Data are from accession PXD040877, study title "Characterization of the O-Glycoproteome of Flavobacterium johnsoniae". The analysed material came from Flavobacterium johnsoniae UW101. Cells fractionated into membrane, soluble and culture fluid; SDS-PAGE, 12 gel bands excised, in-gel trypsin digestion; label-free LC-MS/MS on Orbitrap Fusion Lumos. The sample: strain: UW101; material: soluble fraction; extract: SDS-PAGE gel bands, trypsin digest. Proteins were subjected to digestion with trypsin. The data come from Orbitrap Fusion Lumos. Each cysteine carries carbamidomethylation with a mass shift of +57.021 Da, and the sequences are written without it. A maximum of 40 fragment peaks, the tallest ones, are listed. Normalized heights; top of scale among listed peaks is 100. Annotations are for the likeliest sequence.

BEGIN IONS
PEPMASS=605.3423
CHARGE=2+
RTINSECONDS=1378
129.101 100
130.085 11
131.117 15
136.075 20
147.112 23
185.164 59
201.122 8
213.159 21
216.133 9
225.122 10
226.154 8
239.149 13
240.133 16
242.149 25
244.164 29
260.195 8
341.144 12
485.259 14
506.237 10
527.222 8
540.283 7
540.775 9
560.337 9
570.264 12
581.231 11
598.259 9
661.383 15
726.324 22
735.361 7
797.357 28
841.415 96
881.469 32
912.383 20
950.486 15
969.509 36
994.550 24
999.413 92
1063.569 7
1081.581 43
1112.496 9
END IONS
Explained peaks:
- 147.112: y1
- 260.195: y2
- 560.337: y5
- 661.383: y6
- 881.469: y8
- 994.550: y9
- 1081.581: y10
- 216.133: b2
- 950.486: b9
- 1063.569: b10
- 129.101: y1-H2O
- 130.085: y1-NH3
- 136.075: imm. Y
Peptide matches: {"KSLGYTTQALK": "very strong"}
PTMs: none
Formula: C54H92N14O17
Monoisotopic mass: 1208.6765 Da
Cleavages seen: 7 of 10
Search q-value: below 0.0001
From protein: SusC-like TonB-dependent receptor (Fjoh_4500, A5FBC3)
Residues: 125-135
Taxon: Flavobacterium johnsoniae
Probably co-isolated: VLSDAGYCQAK/2 at m/z 606.29, with b2 213.159, y4 506.237, y6 726.324, y7 797.357, y8 912.383, y9 999.413, y10 1112.496